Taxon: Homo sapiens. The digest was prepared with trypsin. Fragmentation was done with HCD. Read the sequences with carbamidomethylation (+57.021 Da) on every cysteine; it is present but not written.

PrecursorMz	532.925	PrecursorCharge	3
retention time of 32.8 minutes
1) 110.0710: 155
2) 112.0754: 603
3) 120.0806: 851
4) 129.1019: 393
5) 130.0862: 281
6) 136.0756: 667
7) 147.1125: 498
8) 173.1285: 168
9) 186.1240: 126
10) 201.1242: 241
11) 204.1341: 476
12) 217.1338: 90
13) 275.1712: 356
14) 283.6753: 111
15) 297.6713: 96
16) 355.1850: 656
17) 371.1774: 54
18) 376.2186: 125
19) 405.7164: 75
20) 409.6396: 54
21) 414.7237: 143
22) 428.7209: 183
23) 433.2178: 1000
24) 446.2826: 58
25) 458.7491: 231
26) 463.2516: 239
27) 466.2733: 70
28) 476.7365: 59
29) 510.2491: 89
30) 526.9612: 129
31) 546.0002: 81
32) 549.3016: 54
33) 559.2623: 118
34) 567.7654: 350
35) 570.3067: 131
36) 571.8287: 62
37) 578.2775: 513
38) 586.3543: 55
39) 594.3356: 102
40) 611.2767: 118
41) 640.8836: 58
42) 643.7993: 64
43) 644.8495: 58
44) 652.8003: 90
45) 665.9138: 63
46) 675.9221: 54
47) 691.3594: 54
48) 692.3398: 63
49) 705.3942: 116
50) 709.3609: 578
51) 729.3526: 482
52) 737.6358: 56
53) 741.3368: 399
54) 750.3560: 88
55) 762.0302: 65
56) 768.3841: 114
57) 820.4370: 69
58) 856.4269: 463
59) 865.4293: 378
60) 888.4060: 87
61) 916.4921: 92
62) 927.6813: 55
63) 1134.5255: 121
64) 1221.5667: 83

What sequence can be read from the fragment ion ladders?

Neutral mass 1595.753 Da (precursor m/z 532.925, 3+).

y ions, from the C-terminus, starting at water plus a proton (19.018):
y1 147.1125: +128.0947 = K
y2 204.1341: +57.0216 = G
y3 275.1712: +71.0371 = A
y4 376.2186: +101.0474 = T
y5 463.2516: +87.0330 = S
y6 578.2775: +115.0259 = D
y7 741.3368: +163.0593 = Y
y8 888.4060: +147.0692 = F
Last y -> MH+ (whole peptide): 708.35 = an open gap

b series, N-terminal end first, starting from the mass of a proton (1.007):
b ion 466.2733: +465.2660 = an open gap
b ion 594.3356: +128.0623 = Q
b ion 709.3609: +115.0253 = D
b ion 856.4269: +147.0660 = F
b ion 1134.5255: +278.0986 = a mass that would fit D + Y, or F + M
b ion 1221.5667: +87.0412 = S

What the steps support is <465.2660>QDFYDSTAGK; they leave the rest open.

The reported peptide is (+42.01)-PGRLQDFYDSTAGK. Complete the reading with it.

(+42.01)-PGRL weighs 465.270, for the gap of 465.2660.
The whole peptide comes to 1595.758 Da, against 1595.753 measured.

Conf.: 99%
Fragment annotation:
y1	147.1125
y2	204.1341
y3	275.1712
y4	376.2186
y5	463.2516
y6	578.2775
y7	741.3368
y7++	371.1774
y8	888.4060
y13++	729.3526
b4	466.2733
b5	594.3356
b5++	297.6713
b6	709.3609
b6++	355.1850
b7	856.4269
b7++	428.7209
b8++	510.2491
b9	1134.5255
b9++	567.7654
b10	1221.5667
b10++	611.2767
y1-H2O	129.1019
y1-NH3	130.0862
y2-H2O	186.1240
b6-H2O	691.3594
b6-NH3	692.3398
b11-H2O++	652.8003
a1	112.0754
F immonium	120.0806
Y immonium	136.0756